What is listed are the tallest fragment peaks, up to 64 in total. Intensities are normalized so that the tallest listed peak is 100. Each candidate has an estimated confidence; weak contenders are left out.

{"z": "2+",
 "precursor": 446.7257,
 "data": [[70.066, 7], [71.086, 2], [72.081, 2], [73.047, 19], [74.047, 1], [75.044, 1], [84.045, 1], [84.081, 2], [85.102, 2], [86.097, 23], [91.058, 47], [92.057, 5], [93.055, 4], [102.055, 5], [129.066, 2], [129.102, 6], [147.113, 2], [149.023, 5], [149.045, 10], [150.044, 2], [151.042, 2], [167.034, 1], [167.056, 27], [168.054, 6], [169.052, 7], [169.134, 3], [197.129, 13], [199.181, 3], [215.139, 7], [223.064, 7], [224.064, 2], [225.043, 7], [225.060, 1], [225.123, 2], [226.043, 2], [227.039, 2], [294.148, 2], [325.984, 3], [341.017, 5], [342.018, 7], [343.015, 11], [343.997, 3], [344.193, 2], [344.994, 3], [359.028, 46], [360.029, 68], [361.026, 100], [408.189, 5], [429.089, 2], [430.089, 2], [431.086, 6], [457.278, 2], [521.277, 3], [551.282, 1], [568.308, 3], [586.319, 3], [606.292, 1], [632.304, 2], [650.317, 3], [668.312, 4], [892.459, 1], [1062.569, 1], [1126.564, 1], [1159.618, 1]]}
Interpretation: EIEINM(+15.99)K
P(correct): 90%
Modifications: oxidation on M6 | Molecular formula: C37H65N9O14S | Monoisotopic mass: 891.4372 Da | Intensity explained: 13% | Protein match: Radical SAM domain protein (NVIE_028400, A0A060HKS1) | Species: Nitrososphaera viennensis
Peak identities: 147.113 y_1 +K | 294.148 y_2 +M(+15.99) | 408.189 y_3 +N | 521.277 y_4 +I | 650.317 y_5 +E | 129.102 y_1-H2O | 344.193 y_3-CH4SO | 457.278 y_4-CH4SO | 586.319 y_5-CH4SO | 632.304 y_5-H2O | 225.123 b_2-H2O | 102.055 a_1 | 215.139 a_2 | 84.045 imm. E-H2O | 84.081 imm. K-NH3 | 86.097 imm. L/I

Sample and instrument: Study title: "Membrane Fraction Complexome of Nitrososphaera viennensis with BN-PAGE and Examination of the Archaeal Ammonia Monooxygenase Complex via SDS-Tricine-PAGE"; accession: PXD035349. The sample was prepared from Nitrososphaera viennensis EN76. Sample conditions: strain: EN76; material: membrane fraction; medium: freshwater medium with ammonium chloride and pyruvate; setting: continuous bioreactor culture; extract: n-dodecyl-beta-D-maltoside solubilised membrane proteins, gel bands. Proteolytic enzyme: trypsin. Tandem mass spectra were obtained on Q Exactive HF. Peaks come from MaxQuant's processed lists, in which most multiply charged fragments are given as 1+.